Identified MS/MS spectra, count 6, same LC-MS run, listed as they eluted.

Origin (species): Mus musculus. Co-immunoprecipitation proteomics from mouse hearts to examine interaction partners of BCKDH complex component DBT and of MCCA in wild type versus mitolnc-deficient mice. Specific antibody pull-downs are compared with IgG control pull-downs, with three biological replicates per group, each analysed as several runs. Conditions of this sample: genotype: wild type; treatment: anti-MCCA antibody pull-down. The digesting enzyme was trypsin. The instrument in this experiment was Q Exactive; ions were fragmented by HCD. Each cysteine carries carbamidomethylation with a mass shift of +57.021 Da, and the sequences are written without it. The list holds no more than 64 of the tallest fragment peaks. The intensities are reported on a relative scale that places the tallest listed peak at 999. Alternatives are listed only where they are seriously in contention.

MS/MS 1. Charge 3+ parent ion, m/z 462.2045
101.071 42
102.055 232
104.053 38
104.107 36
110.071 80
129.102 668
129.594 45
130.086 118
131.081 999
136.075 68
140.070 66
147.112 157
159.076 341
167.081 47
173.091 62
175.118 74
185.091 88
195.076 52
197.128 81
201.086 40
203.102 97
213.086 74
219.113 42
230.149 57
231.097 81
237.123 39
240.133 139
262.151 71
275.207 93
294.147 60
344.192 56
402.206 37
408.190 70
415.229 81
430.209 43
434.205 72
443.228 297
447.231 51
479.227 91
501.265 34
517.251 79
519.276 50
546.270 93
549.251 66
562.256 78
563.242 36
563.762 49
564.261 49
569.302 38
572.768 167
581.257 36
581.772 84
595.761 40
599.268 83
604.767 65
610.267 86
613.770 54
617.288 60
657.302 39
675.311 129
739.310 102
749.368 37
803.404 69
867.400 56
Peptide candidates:
1. SAETEKEMANM[Oxidation]K - 90%
PTMs: oxidation on M11; Mass error: -6.7 ppm; Observed mass: 1383.592 Da; Order taken from the database: S1-A2, T4-E5
Matched peaks: 102.055 (immonium E) | 104.053 (immonium M) | 129.102 (y1-H2O) | 130.086 (y1-NH3) | 131.081 (a2) | 147.112 (y1) | 159.076 (b2) | 230.149 (y2-CH4SO) | 294.147 (y2) | 344.192 (y3-CH4SO) | 402.206 (y7-CH4SO++) | 408.190 (y3) | 415.229 (y4-CH4SO) | 434.205 (y7++) | 479.227 (y4) | 517.251 (y9-CH4SO++) | 546.270 (y5-CH4SO) | 549.251 (y9++) | 581.772 (y10-CH4SO++) | 604.767 (y10-H2O++) | 610.267 (y5) | 613.770 (y10++) | 675.311 (y6-CH4SO) | 739.310 (y6) | 803.404 (y7-CH4SO) | 867.400 (y7)

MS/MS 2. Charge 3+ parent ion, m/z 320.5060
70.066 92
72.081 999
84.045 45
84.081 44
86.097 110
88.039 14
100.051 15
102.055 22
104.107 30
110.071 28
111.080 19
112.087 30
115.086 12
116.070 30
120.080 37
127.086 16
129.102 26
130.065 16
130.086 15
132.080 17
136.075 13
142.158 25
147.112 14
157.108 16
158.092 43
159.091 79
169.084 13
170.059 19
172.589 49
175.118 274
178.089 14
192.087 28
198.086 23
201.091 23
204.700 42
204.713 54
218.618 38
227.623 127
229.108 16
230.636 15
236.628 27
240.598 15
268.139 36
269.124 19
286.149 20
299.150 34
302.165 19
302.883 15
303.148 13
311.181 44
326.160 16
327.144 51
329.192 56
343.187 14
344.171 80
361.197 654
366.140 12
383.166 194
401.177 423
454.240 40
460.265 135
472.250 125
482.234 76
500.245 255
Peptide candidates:
1. ERDVVWR - 99%
PTMs: none; Mass error: -2.4 ppm; Observed mass: 958.496 Da; Order taken from the database: E1-R2
Matched peaks: 72.081 (immonium V) | 84.045 (immonium E-H2O) | 88.039 (immonium D) | 102.055 (a1) | 112.087 (immonium R-NH3) | 157.108 (y1-H2O) | 158.092 (y1-NH3) | 159.091 (immonium W) | 172.589 (y2-NH3++) | 175.118 (y1) | 192.087 (b3-H2O++) | 201.091 (b3++) | 230.636 (y3++) | 268.139 (b2-H2O) | 269.124 (b2-NH3) | 286.149 (b2) | 343.187 (y2-H2O) | 344.171 (y2-NH3) | 361.197 (y2) | 383.166 (b3-H2O) | 401.177 (b3) | 460.265 (y3) | 472.250 (a4) | 482.234 (b4-H2O) | 500.245 (b4)

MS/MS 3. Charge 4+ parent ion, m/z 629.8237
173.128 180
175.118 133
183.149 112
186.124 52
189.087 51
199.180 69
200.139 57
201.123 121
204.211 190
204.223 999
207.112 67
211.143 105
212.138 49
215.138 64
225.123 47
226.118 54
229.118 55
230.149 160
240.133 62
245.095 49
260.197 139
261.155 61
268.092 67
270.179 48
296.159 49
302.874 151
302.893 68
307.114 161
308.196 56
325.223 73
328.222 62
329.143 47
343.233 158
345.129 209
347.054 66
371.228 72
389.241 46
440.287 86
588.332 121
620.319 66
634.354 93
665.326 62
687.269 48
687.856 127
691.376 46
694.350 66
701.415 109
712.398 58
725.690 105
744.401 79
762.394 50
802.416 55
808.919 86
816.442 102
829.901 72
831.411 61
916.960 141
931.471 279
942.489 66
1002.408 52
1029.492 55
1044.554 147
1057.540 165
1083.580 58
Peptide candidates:
1. TKLPPM[Oxidation]SEELSDKIDDLAQEIK - 99%
PTMs: oxidation on M6; Mass error: -2.8 ppm; Observed mass: 2515.266 Da; Order taken from the database: T1-K2, P5-M6, S7-E8, S11-K13, A18-Q19, I21-K22
Matched peaks: 212.138 (b2-H2O) | 230.149 (b2) | 260.197 (y2) | 308.196 (internal-LPP) | 325.223 (b3-H2O) | 329.143 (internal-AQE) | 343.233 (b3) | 371.228 (y3-H2O) | 389.241 (y3) | 440.287 (b4) | 588.332 (y5) | 687.269 (internal-PPM[Oxidation]SEE) | 687.856 (y12++) | 701.415 (y6) | 744.401 (y13++) | 808.919 (y14++) | 816.442 (y7) | 916.960 (y16++) | 931.471 (y8) | 1029.492 (b9) | 1044.554 (y9)

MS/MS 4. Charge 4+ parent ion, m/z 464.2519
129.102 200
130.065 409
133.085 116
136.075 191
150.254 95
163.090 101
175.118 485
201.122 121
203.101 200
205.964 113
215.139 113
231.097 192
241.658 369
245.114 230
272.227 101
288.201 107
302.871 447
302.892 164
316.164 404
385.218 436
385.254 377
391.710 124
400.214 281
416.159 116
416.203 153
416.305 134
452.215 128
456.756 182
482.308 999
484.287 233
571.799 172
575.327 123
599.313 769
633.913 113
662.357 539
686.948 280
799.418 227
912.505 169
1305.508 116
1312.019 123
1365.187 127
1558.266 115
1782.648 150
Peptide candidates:
1. RLDVDITELHSWITR - 99%
PTMs: none; Mass error: -0.6 ppm; Observed mass: 1852.978 Da; Order taken from the database: R1-D3, T7-E8, W12-T14
Matched peaks: 175.118 (y1) | 385.218 (b3) | 400.214 (y6++) | 456.756 (y7++) | 484.287 (b4) | 571.799 (y9++) | 575.327 (y4) | 599.313 (b5) | 662.357 (y5) | 799.418 (y6) | 912.505 (y7)

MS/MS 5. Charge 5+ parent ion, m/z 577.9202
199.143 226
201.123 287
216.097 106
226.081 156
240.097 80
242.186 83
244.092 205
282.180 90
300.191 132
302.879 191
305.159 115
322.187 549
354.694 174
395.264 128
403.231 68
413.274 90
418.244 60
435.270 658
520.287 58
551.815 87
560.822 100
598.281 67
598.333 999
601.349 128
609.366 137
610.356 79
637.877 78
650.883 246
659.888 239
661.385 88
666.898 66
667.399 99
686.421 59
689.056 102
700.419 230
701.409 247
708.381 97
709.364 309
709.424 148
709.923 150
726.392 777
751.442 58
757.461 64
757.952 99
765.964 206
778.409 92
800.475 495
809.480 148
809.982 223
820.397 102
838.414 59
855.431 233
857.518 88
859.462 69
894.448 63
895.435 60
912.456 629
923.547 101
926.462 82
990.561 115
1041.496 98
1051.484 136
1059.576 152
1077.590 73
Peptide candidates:
1. VVTLKPTVLEHTVISLNEGEQYLFR - 99%
PTMs: none; Mass error: -1.8 ppm; Observed mass: 2884.565 Da; Order taken from the database: K5-H11, L16-N17, F24-R25
Matched peaks: 199.143 (b2) | 201.123 (internal-VT) | 216.097 (internal-NE-CO) | 226.081 (internal-NE-H2O) | 242.186 (internal-LK) | 244.092 (internal-NE) | 282.180 (b3-H2O) | 300.191 (b3) | 305.159 (y2-NH3) | 322.187 (y2) | 395.264 (b4-H2O) | 413.274 (b4) | 418.244 (y3-NH3) | 435.270 (y3) | 598.333 (y4) | 609.366 (b11++) | 650.883 (b12-H2O++) | 659.888 (b12++) | 700.419 (b13-H2O++) | 709.364 (y5-NH3) | 709.424 (b13++) | 709.923 (b13++ M+1) | 726.392 (y5) | 765.964 (b14++) | 800.475 (b15-H2O++) | 809.480 (b15++) | 809.982 (b15++ M+1) | 838.414 (y6-NH3) | 855.431 (y6) | 894.448 (y7-H2O) | 895.435 (y7-NH3) | 912.456 (y7) | 1041.496 (y8)

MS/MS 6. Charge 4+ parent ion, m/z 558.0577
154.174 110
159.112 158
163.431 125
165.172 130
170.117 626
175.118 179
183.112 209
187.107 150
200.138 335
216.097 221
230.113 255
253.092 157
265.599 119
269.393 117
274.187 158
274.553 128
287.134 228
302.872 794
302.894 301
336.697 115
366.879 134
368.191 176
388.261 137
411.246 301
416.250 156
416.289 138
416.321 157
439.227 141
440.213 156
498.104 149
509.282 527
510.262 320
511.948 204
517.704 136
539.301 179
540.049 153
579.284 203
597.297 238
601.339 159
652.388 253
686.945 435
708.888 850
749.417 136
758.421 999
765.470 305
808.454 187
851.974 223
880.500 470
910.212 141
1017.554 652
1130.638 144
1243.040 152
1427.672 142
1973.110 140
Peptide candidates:
1. QVSAAASVVSQALHDLLQHVR - 99%
PTMs: none; Mass error: -0.4 ppm; Observed mass: 2228.202 Da; Order taken from the database: Q1-V8, S10-Q11
Matched peaks: 159.112 (internal-VS-CO) | 175.118 (y1) | 187.107 (internal-VS) | 200.138 (a2) | 216.097 (internal-SQ) | 230.113 (internal-SAA) | 253.092 (internal-HD) | 274.187 (y2) | 287.134 (internal-SQA) | 368.191 (b4-H2O) | 411.246 (y3) | 439.227 (b5-H2O) | 440.213 (b5-NH3) | 509.282 (y8++) | 510.262 (b6-H2O) | 539.301 (y4) | 597.297 (b7-H2O) | 601.339 (y10++) | 652.388 (y5) | 708.888 (y12++) | 749.417 (y13-H2O++) | 758.421 (y13++) | 765.470 (y6) | 880.500 (y7) | 1017.554 (y8) | 1130.638 (y9)